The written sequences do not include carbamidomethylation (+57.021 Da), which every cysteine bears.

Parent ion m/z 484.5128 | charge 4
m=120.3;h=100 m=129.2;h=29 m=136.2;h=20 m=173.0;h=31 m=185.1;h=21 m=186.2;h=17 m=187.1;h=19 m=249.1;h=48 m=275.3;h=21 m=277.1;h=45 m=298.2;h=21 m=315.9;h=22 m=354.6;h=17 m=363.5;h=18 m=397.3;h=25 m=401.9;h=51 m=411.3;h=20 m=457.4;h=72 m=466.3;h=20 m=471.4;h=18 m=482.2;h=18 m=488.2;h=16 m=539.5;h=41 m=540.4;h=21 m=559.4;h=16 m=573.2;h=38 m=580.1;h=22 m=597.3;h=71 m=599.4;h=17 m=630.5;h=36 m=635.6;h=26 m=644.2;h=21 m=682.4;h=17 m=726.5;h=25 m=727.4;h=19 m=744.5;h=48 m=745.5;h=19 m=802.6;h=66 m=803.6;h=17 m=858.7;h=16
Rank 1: NLRGTTTLFEGDAANVKK
Estimated confidence: confident
Could also be: none in contention
Modified residues: none; Calculated monoisotopic mass: 1934.0221 Da; Error: -0.0 ppm; Explained intensity: 44%; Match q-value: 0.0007; Species: Methylorubrum extorquens; Precursor neutral mass: 1934.022 Da; Residues whose order the peaks leave open: N1-T7, L8-F9, G11-D12, N15-V16
Explained peaks: 275.3 y2+ | 488.2 y4+ | 559.4 y5+ | 630.5 y6+ | 315.9 y6++ | 802.6 y8+ | 401.9 y8++ | 466.3 y9++ | 744.5 b7+ | 597.3 b17+++ | 471.4 y4-NH3+ | 726.5 b7-H2O+ | 120.3 imm(F) | 803.6 y8+ isotope

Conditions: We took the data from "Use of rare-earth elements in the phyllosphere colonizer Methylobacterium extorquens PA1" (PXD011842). This sample is of Methylorubrum extorquens PA1 origin. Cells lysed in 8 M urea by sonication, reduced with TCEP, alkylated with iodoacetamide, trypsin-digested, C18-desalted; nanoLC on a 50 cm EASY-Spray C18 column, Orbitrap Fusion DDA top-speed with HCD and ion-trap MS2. Experimental condition: strain: PA1; material: bacterial cells. The sample was digested using trypsin. For these measurements the instrument was Orbitrap Fusion and fragmentation was done by HCD. Low-resolution MS/MS; allow 0.5 m/z on fragment masses.